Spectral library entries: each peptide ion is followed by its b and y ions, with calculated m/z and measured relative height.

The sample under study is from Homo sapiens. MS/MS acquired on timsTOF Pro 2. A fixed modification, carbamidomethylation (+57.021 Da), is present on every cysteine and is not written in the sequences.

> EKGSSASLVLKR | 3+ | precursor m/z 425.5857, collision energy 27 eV
515.3664=100 y4+
416.2980=70 y3+
628.4504=57 y5+
560.2675=57 b6+
314.7289=40 y5++
786.5196=36 y7+
303.2139=25 y2+
1017.6051=24 y10+
760.3835=19 b8+
715.4825=10 y6+
509.3062=9 y10++
358.2449=8 y6++
489.2303=8 b5+
873.5516=8 y8+

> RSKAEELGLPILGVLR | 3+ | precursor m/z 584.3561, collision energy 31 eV
670.4610=100 y6+
384.2605=79 y7++
557.3770=45 y5+
871.4632=38 b8+
767.5138=16 y7+
444.2929=14 y4+
572.3151=13 b5+
984.5472=13 b9+

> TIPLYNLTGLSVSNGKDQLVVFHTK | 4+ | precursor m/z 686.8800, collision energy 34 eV
693.3804=100 y12++
631.3562=40 y5+
829.9592=40 b16++
1086.5942=19 y9+
1530.8163=18 b15+
730.4246=16 y6+
736.8964=16 y13++
965.5233=16 y18++
636.3589=15 y11++
1658.8860=10 y15+
532.2878=8 y4+
971.5673=8 y8+
385.2194=7 y3+
843.5087=7 y7+
1180.6466=6 b22++